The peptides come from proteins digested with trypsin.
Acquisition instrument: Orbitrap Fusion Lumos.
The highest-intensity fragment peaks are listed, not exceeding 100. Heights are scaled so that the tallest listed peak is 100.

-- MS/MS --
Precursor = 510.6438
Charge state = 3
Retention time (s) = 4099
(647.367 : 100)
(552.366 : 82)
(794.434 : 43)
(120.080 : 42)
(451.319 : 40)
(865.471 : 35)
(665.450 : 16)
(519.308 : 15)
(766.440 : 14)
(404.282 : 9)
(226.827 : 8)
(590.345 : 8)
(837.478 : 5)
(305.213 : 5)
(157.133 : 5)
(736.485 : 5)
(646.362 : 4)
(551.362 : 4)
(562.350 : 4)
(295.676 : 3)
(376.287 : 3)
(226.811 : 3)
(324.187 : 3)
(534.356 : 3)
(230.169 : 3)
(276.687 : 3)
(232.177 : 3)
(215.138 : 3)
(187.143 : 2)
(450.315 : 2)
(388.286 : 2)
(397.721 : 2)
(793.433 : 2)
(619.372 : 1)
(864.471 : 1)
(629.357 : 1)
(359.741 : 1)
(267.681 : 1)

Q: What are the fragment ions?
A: 120.080 F immonium; 187.143 int. IT-CO; 215.138 int. IT; 267.681 y2-H2O²⁺; 276.687 y2²⁺; 305.213 tag ion; 359.741 y4-H2O²⁺; 376.287 a1; 404.282 b1; 451.319 y1; 519.308 b2; 534.356 y2-H2O; 552.366 y2; 562.350 a3; 590.345 b3; 619.372 a4; 629.357 b4-H2O; 647.367 b4; 665.450 y3; 736.485 y4; 766.440 a5; 794.434 b5; 837.478 a6; 865.471 b6

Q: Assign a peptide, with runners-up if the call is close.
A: [TMTpro]-VDAGFAITK[TMTpro] [almost certain, 99%]

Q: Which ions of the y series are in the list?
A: y1, y2, y3 and y4.

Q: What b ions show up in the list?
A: b1, b2, b3, b4, b5 and b6.

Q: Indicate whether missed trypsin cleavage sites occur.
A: None.